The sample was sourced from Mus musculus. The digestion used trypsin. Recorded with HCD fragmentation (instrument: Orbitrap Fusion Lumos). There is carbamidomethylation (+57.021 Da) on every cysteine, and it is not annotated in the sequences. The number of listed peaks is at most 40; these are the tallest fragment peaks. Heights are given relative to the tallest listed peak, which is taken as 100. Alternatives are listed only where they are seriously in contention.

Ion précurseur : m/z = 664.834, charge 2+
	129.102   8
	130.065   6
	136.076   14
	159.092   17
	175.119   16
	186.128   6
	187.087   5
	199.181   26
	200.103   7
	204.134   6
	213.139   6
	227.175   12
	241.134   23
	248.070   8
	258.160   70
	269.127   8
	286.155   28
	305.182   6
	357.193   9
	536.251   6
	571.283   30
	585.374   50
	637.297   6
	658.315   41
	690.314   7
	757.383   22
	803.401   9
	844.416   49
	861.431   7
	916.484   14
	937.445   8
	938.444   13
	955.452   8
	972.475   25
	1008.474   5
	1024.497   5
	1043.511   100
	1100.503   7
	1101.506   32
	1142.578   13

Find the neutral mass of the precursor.
By the relation M = (m/z − 1.00728) × 2, M is 1327.653 Da.

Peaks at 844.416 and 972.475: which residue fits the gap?
Gap: 128.059 | Match: glutamine (Q) | Residue mass: 128.059

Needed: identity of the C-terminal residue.
R, that is, arginine.

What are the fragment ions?
1043.511	y10
258.160	a2
844.416	y8
658.315	y6
571.283	y5
286.155	b2
972.475	y9
757.383	y7
159.092	immonium W
175.119	y1
1142.578	y11
357.193	b3
955.452	y9-NH3
200.103	internal AQ

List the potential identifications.
WVAQSVSPSPDR
Estimated confidence: confident
Apparently also in the isolation window: IIYGGSVTGATCK [z=2] - b2 227.175, y5 536.251, y6 637.297, y10 937.445, y11 1100.503